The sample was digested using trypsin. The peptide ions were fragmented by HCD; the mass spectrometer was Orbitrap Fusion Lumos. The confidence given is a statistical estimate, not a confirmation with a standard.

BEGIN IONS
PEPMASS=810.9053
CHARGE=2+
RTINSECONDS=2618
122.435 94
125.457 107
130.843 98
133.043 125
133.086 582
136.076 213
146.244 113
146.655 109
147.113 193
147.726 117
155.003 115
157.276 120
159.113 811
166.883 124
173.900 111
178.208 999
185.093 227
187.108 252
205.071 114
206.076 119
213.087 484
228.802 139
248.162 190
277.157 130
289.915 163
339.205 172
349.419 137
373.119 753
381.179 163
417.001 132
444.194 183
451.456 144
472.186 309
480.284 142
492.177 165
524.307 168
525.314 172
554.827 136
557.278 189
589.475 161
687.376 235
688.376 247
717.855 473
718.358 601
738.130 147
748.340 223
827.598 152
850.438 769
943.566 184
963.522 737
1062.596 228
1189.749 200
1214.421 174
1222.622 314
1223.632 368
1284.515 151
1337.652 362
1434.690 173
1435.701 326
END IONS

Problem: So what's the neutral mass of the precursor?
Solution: By the relation M = (m/z − 1.00728) × 2, M is 1619.796 Da.

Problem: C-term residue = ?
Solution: Lysine, written K.

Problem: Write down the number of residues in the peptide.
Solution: 13 amino acid residues.

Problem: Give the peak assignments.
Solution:
mz,ion
147.113,y1 +K
248.162,y2 +T
524.307,y4 +YL
687.376,y5 +Y
850.438,y6 +Y
963.522,y7 +L
1062.596,y8 +V
1222.622,y9 +C[Carbamidomethyl]
1337.652,y10 +D
1434.690,y11 +P
717.855,y11 2+
187.108,b2 +SV
381.179,b4-H2O
159.113,a2
373.119,internal PDC[Carbamidomethyl]
472.186,internal VPDC[Carbamidomethyl]
748.340,internal PDC[Carbamidomethyl]VLY
133.043,C(cam) immonium
136.076,Y immonium
718.358,y11 2+ iso1
1223.632,y9 iso1

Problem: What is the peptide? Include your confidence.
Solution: SVPDC[Carbamidomethyl]VLYYYLTK
Probability: 99%

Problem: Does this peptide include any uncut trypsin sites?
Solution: Count: 0.

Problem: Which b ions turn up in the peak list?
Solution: b2.

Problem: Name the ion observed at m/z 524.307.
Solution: Assignment for m/z 524.307: y4, i.e. the last 4 residues (YLTK), charge 1+.

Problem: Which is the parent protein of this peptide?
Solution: Nuclear receptor corepressor 1 (NCOR1, O75376), residues 470 to 482.